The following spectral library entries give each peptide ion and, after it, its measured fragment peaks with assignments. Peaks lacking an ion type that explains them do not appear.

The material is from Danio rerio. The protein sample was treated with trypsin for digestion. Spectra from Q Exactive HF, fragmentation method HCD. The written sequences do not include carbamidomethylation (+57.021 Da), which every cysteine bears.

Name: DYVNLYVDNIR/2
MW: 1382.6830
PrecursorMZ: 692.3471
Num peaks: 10
136.076 72 Imm-Y
175.119 23 y1+
251.103 94 a2+
279.098 73 b2+
402.246 22 y3+
517.272 28 y4+
616.339 48 y5+
779.407 100 y6+
892.486 36 y7+
1006.531 89 y8+
P(correct): 0.99